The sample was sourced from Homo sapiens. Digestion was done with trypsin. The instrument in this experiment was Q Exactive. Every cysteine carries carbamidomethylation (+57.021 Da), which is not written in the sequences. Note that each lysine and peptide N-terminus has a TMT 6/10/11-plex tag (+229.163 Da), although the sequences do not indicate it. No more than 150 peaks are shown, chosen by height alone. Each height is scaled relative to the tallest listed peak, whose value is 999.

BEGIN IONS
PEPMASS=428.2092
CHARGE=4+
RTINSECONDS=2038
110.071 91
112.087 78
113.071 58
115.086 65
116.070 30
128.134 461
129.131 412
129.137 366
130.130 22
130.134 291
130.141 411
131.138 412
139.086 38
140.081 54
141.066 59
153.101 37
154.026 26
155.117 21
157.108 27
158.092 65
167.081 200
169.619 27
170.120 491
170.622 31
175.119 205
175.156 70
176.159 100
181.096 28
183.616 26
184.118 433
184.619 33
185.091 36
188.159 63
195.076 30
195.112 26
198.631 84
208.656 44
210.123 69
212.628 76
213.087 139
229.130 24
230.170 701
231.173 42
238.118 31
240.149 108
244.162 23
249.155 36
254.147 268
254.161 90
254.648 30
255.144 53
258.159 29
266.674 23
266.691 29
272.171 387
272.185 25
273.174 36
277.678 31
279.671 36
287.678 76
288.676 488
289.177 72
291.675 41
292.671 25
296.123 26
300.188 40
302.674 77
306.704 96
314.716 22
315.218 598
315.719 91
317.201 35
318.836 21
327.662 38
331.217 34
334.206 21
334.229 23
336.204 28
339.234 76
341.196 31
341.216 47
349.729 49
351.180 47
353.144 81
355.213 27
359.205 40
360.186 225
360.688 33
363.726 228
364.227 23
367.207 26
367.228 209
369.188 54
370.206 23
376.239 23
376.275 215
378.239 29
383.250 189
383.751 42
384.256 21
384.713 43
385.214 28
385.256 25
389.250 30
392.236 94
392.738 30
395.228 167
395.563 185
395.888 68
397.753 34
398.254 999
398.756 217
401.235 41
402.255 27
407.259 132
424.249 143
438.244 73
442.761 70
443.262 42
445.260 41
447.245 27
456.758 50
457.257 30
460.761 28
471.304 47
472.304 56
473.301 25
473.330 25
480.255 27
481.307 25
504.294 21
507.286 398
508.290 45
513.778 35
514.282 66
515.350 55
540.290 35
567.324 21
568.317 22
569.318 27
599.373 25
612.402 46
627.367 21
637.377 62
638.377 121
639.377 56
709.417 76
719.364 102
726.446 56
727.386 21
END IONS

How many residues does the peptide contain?
Length: 10 residues.

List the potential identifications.
HGT[Phospho]PDPS[Phospho]PRK
Conf.: 0.99
Runners-up: -

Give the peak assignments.
H immonium at 110.07; R-17 immonium at 112.09; reporter at 128.13; reporter at 129.13; reporter at 129.14; reporter at 130.13; reporter at 130.13; reporter at 130.14; reporter at 131.14; b1(2+) at 184.12; b1(2+) isotope at 184.62; b2(2+) at 212.63; whole tag at 230.17; whole tag isotope at 231.17; b3-98(2+) at 254.15; b3-98(2+) isotope at 254.65; y2(2+) at 266.69; b4-98(2+) at 302.67; y3-17(2+) at 306.70; y3(2+) at 315.22; y3(2+) isotope at 315.72; a1 at 339.23; y4-98(2+) at 349.73; b5-98(2+) at 360.19; b5-98(2+) isotope at 360.69; b1 at 367.23; y7(3+) at 369.19; y1 at 376.28; y5-98(2+) at 398.25; y5-98(2+) isotope at 398.76; b2 at 424.25; y5(2+) at 447.25; y7-98(2+) at 504.29; b3-98 at 507.29; b3-98 isotope at 508.29; y2-17 at 515.35; y3-17 at 612.40; b5-98 at 719.36

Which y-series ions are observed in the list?
y1, y2, y3, y5 and y7.

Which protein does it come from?
BUD13 homolog (BUD13, Q9BRD0), residues 133 to 142.

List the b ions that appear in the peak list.
b1 and b2.